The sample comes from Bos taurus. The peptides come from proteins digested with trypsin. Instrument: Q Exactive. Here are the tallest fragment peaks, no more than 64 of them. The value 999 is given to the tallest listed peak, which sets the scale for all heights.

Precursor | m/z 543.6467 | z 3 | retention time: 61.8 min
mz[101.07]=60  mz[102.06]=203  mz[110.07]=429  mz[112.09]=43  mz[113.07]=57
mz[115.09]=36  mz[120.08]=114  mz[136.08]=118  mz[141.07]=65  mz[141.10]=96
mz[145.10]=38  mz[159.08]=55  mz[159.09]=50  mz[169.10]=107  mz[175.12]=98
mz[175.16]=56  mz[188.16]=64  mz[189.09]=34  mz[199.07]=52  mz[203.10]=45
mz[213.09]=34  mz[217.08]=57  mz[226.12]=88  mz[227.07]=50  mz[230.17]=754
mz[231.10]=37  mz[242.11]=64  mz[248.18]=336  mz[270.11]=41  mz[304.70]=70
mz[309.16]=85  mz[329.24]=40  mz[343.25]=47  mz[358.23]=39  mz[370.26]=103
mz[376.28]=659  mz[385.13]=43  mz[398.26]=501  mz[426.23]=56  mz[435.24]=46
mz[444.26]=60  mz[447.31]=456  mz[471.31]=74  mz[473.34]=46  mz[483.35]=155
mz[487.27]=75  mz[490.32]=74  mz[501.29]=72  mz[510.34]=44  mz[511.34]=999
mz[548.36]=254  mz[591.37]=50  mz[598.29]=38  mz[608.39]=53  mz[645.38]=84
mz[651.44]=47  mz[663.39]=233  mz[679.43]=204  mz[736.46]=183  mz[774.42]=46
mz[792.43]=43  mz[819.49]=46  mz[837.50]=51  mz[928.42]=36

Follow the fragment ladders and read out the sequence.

The precursor appears at m/z 543.6467 with charge 3+; its neutral mass is 1627.918 Da.

With water plus a proton (19.018) as the starting point, the y ladder from the C-terminus reads:
y1 376.28: +357.26 = K(+229.16)
y2 447.31: +71.03 = A
y3 548.36: +101.05 = T
y4 663.39: +115.03 = D
y5 792.43: +129.04 = E
Difference between MH+ and the last y ion: 836.50 = an unresolved gap

b series | from N-terminus | start H+ (1.007):
b2 398.26: +397.25 = maybe A + P, after taking off the terminal +229.16; order not shown
b3 511.34: +113.08 = L/I
b5 679.43: +168.09 = maybe A + P; order not shown
b6 736.46: +57.03 = G
b7 837.50: +101.04 = T

Together the steps give [397.25 Da]L[168.09 Da]GTEDTAK[+229.1629], with each open stretch written as its mass. L = Leu or Ile.

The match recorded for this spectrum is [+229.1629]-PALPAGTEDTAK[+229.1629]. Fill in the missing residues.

397.25: [+229.1629]-PA, 397.253 by calculation
168.09: PA, 168.090 by calculation
Calculated mass 1627.919 Da; observed 1627.918 Da.

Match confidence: almost certain, 99%
Labelled peaks: 376.28: y1+ +K[+229.1629], 447.31: y2+ +A, 548.36: y3+ +T, 663.39: y4+ +D, 792.43: y5+ +E, 398.26: b2+ +[+229.1629]-PA, 511.34: b3+ +L, 679.43: b5+ +PA, 736.46: b6+ +G, 837.50: b7+ +T, 645.38: y4-H2O+, 774.42: y5-H2O+, 819.49: b7-H2O+, 370.26: a2+, 483.35: a3+, 651.44: a5+, 141.07: GT-H2O internal, 141.10: PA-CO internal, 159.08: GT internal, 169.10: PA internal, 189.09: DT-CO internal, 199.07: DT-H2O internal, 203.10: TE-CO internal, 213.09: TE-H2O internal, 217.08: DT internal, 226.12: PAG internal, 231.10: TE internal, 102.06: E immonium, 230.17: cleaved tag